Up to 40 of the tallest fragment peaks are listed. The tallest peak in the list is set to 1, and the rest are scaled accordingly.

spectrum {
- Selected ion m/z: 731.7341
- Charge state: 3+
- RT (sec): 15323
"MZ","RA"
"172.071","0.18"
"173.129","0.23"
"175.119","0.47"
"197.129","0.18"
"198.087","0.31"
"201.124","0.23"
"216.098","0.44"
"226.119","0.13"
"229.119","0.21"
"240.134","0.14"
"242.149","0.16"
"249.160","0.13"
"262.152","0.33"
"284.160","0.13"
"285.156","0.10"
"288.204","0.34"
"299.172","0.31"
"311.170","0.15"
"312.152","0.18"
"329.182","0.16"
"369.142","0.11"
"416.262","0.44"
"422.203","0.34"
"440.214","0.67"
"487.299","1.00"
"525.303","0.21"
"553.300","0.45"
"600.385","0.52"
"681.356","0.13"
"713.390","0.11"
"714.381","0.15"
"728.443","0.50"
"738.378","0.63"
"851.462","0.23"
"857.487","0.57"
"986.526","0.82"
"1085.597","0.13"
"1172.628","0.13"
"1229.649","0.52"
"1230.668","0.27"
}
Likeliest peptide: (-17.03)-QLSQIQGLIGSVEEQLAQLR
Estimated probability: 99%
Observed mass: 2192.180 Da
Explained peaks: 173.13: int(LS-CO), 175.12: y1, 197.13: a2, 198.09: int(SQ-H2O), 201.12: int(LS), 216.10: int(SQ), 229.12: int(VE), 242.15: int(QI), 284.16: a3, 288.20: y2, 299.17: int(IQG), 311.17: int(LSQ-H2O), 312.15: b3, 329.18: int(LSQ), 416.26: y3, 422.20: b4-H2O, 440.21: b4, 487.30: y4, 525.30: a5, 553.30: b5, 600.39: y5, 681.36: b6, 728.44: y6, 738.38: b7, 851.46: b8, 857.49: y7, 986.53: y8, 1085.60: y9, 1172.63: y10, 1229.65: y11

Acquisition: The biological source of the sample is Homo sapiens. Precursor fragmentation: HCD.